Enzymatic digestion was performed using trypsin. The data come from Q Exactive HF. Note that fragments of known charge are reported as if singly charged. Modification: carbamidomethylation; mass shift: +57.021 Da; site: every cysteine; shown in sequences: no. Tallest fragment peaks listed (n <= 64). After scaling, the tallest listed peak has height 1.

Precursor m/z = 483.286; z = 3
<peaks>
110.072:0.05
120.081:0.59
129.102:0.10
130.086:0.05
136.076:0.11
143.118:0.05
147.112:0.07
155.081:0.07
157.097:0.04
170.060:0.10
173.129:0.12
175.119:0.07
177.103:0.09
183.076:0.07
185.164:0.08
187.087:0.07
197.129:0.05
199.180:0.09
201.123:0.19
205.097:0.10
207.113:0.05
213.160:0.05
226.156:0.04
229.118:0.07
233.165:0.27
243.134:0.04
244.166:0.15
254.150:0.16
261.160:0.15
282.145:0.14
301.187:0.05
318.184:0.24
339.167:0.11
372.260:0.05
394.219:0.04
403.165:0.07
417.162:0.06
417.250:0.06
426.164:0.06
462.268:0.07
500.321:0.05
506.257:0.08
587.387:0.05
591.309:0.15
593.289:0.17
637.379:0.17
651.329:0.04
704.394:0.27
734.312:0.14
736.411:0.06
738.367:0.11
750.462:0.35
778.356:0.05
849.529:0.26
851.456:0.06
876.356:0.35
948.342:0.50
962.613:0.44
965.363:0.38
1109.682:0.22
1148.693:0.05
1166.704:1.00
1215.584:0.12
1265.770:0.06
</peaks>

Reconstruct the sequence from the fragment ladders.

The precursor ion (m/z 483.286, charge 3+) has a neutral mass of 1446.836 Da.

y series read C-terminus first; origin at water plus a proton (19.018):
y1 147.112: +128.094 = K
y2 244.166: +97.054 = P
y3 372.260: +128.094 = K
y4 500.321: +128.061 = Q
y5 637.379: +137.058 = H
y6 750.462: +113.083 = L/I
y7 849.529: +99.067 = V
y8 962.613: +113.084 = L/I
y9 1109.682: +147.069 = F
y10 1166.704: +57.022 = G
y11 1265.770: +99.066 = V
Remainder from the last y ion to MH+: 182.07 = a gap, left open

b series (read from the N-terminus; start 1.007, a proton):
b ion 183.076: +182.069 = a gap, left open
b ion 282.145: +99.069 = V
b ion 339.167: +57.022 = G

From these steps alone: <182.069>VGFLVLHQKPK. L is written for L/I.

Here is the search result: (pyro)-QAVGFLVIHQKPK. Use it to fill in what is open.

182.069 Da is (pyro)-QA, whose residues add up to 182.069.
Total: 1446.835 Da calculated, 1446.836 Da from the precursor.

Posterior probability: 99%
Ions assigned:
H immonium: 110.07
F immonium: 120.08
y1-H2O: 129.10
y1-NH3: 130.09
y1: 147.11
a2: 155.08
VG internal: 157.10
GF-CO internal: 177.10
b2: 183.08
LV-CO internal: 185.16
GF internal: 205.10
LV internal: 213.16
y2-H2O: 226.16
FL-CO internal: 233.17
y2: 244.17
a3: 254.15
FL internal: 261.16
b3: 282.15
b4: 339.17
y3: 372.26
HQK internal: 394.22
VGFL internal: 417.25
y4: 500.32
y5: 637.38
y6: 750.46
y7: 849.53
y8: 962.61
y9: 1109.68
y10: 1166.70
y11: 1265.77